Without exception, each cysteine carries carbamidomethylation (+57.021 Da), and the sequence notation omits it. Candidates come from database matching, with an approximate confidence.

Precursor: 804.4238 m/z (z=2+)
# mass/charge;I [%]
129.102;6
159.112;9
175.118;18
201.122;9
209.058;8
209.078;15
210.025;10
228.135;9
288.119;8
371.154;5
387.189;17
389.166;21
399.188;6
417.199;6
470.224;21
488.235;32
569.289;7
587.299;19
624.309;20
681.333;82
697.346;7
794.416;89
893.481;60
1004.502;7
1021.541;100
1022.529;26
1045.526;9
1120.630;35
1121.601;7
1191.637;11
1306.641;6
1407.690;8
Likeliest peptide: VTTDAVQVLGGAGYTR (very strong, 99%)
Share of listed intensity explained: 79%
Cleavages seen: 9 of 15
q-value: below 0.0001
Protein match: Acyl-CoA dehydrogenase domain-containing protein (RAM_43275, A0A9R0P6I2)
Protein positions: 328-343
Residues whose order the peaks leave open: V1-T2, T3-D4, G11-T15
What each peak is: 175.12 is y1 +R; 624.31 is y6; 681.33 is y7 +G; 794.42 is y8 +L; 893.48 is y9 +V; 1021.54 is y10 +Q; 1191.64 is y12 +AV; 201.12 is b2 +VT; 417.20 is b4 +TD; 488.24 is b5 +A; 587.30 is b6 +V; 1004.50 is y10-NH3; 399.19 is b4-H2O; 470.22 is b5-H2O; 569.29 is b6-H2O; 697.35 is b7-H2O; 228.14 is int(VQ); 288.12 is int(TDA); 387.19 is int(TDAV); 389.17 is int(TTDA)

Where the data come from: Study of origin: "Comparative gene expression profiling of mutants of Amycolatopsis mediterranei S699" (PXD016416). Sample from Amycolatopsis mediterranei S699. Conditions of this sample: material: cells. The digesting enzyme was trypsin. MS used: Q Exactive.